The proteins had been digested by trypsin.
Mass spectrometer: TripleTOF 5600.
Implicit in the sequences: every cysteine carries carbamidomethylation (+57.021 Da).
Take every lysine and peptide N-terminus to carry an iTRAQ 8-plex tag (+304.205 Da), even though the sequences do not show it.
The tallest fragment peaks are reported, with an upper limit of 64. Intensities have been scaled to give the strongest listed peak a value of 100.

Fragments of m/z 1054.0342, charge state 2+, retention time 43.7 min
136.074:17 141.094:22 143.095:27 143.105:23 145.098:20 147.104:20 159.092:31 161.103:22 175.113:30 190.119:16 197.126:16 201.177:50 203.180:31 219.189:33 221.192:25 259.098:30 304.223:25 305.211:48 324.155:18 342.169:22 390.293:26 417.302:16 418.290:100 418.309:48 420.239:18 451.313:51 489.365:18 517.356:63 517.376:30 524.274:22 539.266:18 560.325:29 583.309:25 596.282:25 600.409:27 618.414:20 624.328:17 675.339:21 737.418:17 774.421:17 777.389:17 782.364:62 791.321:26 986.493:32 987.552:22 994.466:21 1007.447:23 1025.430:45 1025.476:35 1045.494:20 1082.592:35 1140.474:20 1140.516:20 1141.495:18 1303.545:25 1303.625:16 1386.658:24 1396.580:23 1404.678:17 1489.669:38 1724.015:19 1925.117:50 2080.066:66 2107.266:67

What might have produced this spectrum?
LVTWYDNEWGYSNR
Assignment confidence: 99%

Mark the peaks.
| m/z | ion |
|---|---|
| 136.074 | immonium Y |
| 159.092 | immonium W |
| 418.290 | b1 |
| 489.365 | a2 |
| 517.356 | b2 |
| 539.266 | y4 |
| 596.282 | y5 |
| 600.409 | b3-18 |
| 618.414 | b3 |
| 782.364 | y6 |
| 1007.447 | y8-18 |
| 1025.430 | y8 |
| 1045.494 | p-17(2+) |
| 1082.592 | b6 |
| 1140.474 | y9 |
| 1303.545 | y10 |